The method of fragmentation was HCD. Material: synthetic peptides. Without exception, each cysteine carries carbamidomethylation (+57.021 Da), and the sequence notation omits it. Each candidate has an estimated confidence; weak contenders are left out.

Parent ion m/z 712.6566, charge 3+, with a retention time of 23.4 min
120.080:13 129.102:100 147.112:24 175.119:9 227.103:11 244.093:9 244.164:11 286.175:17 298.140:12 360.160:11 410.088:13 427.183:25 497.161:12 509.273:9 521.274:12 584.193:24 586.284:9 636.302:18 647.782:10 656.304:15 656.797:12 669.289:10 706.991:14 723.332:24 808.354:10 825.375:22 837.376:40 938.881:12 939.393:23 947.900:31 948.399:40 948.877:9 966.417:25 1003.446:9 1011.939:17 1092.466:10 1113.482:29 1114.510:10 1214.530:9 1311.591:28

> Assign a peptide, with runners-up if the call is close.
IKDEDHSPTFENSDCTLK, secure, 99%

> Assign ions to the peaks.
y1-18 at 129.102, y8-18 at 948.399, y7 at 837.376, y16(2+) at 947.900, y9 at 1113.482, y11 at 1311.591, y8 at 966.417, y1 at 147.112, y6 at 723.332, y16-17(2+) at 939.393, b7 at 825.375, y5 at 636.302, y17(2+) at 1011.939, y11(2+) at 656.304, precursor-17(3+) at 706.991, immonium F at 120.080, b16(2+) at 938.881, y4 at 521.274, internal-DEDH at 497.161, y11-17(2+) at 647.782, b14(2+) at 808.354, y10 at 1214.530, internal-EN at 244.093

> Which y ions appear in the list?
y1, y4, y5, y6, y7, y8, y9, y10, y11, y16 and y17.